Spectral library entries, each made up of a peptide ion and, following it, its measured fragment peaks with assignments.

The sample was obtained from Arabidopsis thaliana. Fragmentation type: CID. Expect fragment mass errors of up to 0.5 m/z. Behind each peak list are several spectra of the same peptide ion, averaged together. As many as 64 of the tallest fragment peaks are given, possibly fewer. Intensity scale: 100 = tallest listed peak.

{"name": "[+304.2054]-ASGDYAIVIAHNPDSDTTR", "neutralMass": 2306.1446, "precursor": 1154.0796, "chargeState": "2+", "peaks": [[1934.18, 8], [1932.99, 17], [1932.08, 33], [1931.06, 26, "b_16"], [1730.76, 16], [1729.93, 34, "b_14 13C"], [1728.88, 36, "b_14"], [1674.90, 18], [1673.89, 50, "y_15 13C"], [1672.85, 60, "y_15"], [1518.93, 16], [1517.87, 32, "b_12 13C"], [1516.90, 48, "b_12"], [1510.77, 9, "y_14 13C"], [1509.76, 16, "y_14"], [1439.71, 10, "y_13 13C"], [1438.62, 16, "y_13"], [1403.79, 11, "b_11 13C"], [1402.76, 21, "b_11"], [1327.61, 10], [1326.71, 28, "y_12 13C"], [1325.73, 52, "y_12"], [1266.78, 19, "b_10 13C"], [1265.71, 43, "b_10"], [1228.70, 8], [1227.67, 33, "y_11 13C"], [1226.56, 51, "y_11"], [1196.81, 10], [1195.76, 28, "b_9 13C"], [1194.65, 54, "b_9"], [1145.13, 13, "precursor-H2O++"], [1136.92, 52], [1135.96, 29], [1133.10, 10], [1124.39, 9], [1123.41, 12], [1121.40, 8], [1115.49, 16], [1114.61, 54, "y_10 13C"], [1113.51, 100, "y_10"], [1095.80, 13], [1082.58, 27, "b_8 13C"], [1081.54, 75, "b_8"], [1044.80, 9], [1043.56, 29, "y_9 13C"], [1042.47, 54, "y_9"], [984.74, 10], [983.60, 30, "b_7 13C"], [982.55, 74, "b_7"], [968.68, 11], [906.40, 14, "y_8 13C"], [905.39, 45, "y_8"], [888.43, 11, "y_8-NH3"], [870.52, 17, "b_6 13C"], [869.49, 43, "b_6"], [798.47, 16, "b_5"], [792.37, 19, "y_7 13C"], [791.47, 53, "y_7"], [773.28, 9, "y_7-H2O"], [636.40, 11, "b_4 13C"], [635.42, 67, "b_4"], [580.36, 16, "y_5 13C"], [579.37, 58, "y_5"], [377.29, 21, "y_3"]]}
Estimated probability: 0.99

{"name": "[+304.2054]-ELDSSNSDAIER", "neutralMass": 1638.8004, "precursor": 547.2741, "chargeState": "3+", "peaks": [[880.43, 5], [836.59, 2], [804.57, 4], [787.63, 3], [786.46, 4], [749.47, 3, "b_4"], [733.47, 4], [731.18, 3], [691.64, 4], [690.46, 7], [689.60, 3], [677.33, 3], [676.41, 8], [672.47, 2], [669.34, 3], [668.68, 7], [662.34, 6, "b_3"], [660.04, 6], [646.01, 3], [612.35, 5], [604.54, 3], [603.32, 13, "y_5"], [586.06, 3], [576.91, 5], [565.37, 6], [538.65, 9, "y_10-NH3++ or y_10-H2O++"], [537.55, 7], [536.62, 7], [535.55, 100], [531.35, 3], [529.99, 24], [529.30, 14, "b_2-H2O"], [528.23, 3], [527.32, 4], [525.51, 3], [524.47, 3], [523.31, 4], [519.30, 13, "b_7++ or a_2"], [517.49, 2], [516.30, 3], [510.38, 5], [489.47, 6], [488.42, 7], [481.51, 3], [480.64, 3], [476.39, 2], [467.07, 5], [451.58, 5], [450.97, 3], [446.35, 2], [437.52, 4], [434.25, 7, "b_1"], [419.55, 3], [418.42, 8], [417.28, 7, "y_3"], [410.90, 3], [409.81, 7], [403.10, 3], [393.84, 6], [375.33, 3], [319.11, 2], [305.26, 3], [304.07, 7], [215.06, 3]]}
Estimated probability: 0.99

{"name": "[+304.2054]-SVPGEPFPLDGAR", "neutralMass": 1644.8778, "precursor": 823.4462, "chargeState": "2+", "peaks": [[1427.57, 5], [1345.79, 7], [1344.67, 14, "b_10 13C"], [1343.78, 27, "b_10"], [1342.81, 20], [1341.73, 28], [1340.78, 4], [1339.87, 4], [1326.81, 3, "b_10-H2O 13C"], [1325.72, 9, "b_10-H2O"], [1324.99, 4], [1255.62, 4, "y_12 13C"], [1254.72, 9, "y_12"], [1157.65, 12], [1156.63, 52, "y_11 13C"], [1155.53, 100, "y_11"], [1137.55, 4, "y_11-H2O"], [1125.62, 4], [1113.31, 9], [1098.43, 4], [1058.76, 5], [1050.89, 4], [1018.59, 6, "b_7"], [895.53, 3], [874.55, 4], [873.61, 12, "y_8 13C"], [872.44, 27, "y_8"], [853.59, 5, "b_6-H2O"], [814.81, 20], [813.79, 15], [810.15, 4], [806.81, 6], [805.63, 4], [801.39, 4], [800.34, 8], [799.28, 3], [793.10, 3], [792.12, 11], [791.18, 34], [789.91, 4], [785.40, 4], [781.34, 4], [775.45, 8, "y_7"], [774.49, 22, "b_5"], [770.22, 8], [766.46, 4], [750.52, 4], [741.77, 3], [700.30, 22], [697.77, 4], [628.39, 7], [626.57, 3], [619.25, 5], [492.46, 4, "b_2 13C"], [491.44, 21, "b_2"], [490.83, 3], [474.33, 6], [473.31, 18, "b_2-H2O"], [463.36, 5, "a_2"], [420.14, 7], [392.24, 11, "b_1"], [374.24, 9], [303.16, 20, "y_3"], [286.95, 12]]}
Estimated probability: 0.99

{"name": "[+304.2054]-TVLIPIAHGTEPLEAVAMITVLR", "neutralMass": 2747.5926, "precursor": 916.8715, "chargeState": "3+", "peaks": [[1600.84, 13, "y_15 13C"], [1599.76, 14, "y_15"], [1542.87, 9, "y_14"], [1441.85, 11, "y_13"], [1314.74, 10], [1313.77, 52, "y_12 13C"], [1312.67, 100, "y_12"], [1295.20, 10], [1263.30, 9], [1254.44, 8], [1223.08, 30], [1221.91, 10], [1220.92, 14], [1215.72, 8, "y_11"], [1214.40, 15], [1213.58, 11], [1173.41, 8], [1172.51, 19], [1164.11, 9], [1163.30, 11], [1149.90, 10, "b_8"], [1122.94, 10, "y_21++"], [1113.59, 10], [1102.57, 12, "y_10"], [1066.74, 10], [1032.37, 8], [1013.75, 14, "b_7 13C"], [1012.64, 29, "b_7"], [1010.42, 30], [1009.50, 36, "y_19++ or b_17++"], [1000.95, 14], [974.45, 16, "y_9 13C"], [973.50, 34, "y_9"], [941.54, 8, "b_6"], [905.45, 43], [904.77, 42, "y_17++"], [903.58, 20], [902.50, 20, "y_8"], [900.57, 12], [897.80, 9], [895.54, 10], [888.74, 32, "b_14++"], [880.53, 10], [879.54, 8, "b_14-H2O++"], [874.75, 9], [869.74, 14], [869.12, 21, "y_16++"], [867.56, 13], [866.64, 20], [859.84, 11], [804.45, 10, "y_7 13C"], [803.64, 18, "y_7"], [732.60, 22], [731.60, 45, "b_4"], [730.68, 10], [719.62, 27], [718.92, 43, "b_11++"], [713.42, 9], [710.06, 57, "b_11-H2O++"], [654.39, 9, "b_10++"], [645.54, 14], [618.43, 14, "b_3"], [603.85, 17], [575.70, 9, "b_8++"]]}
Estimated probability: 0.99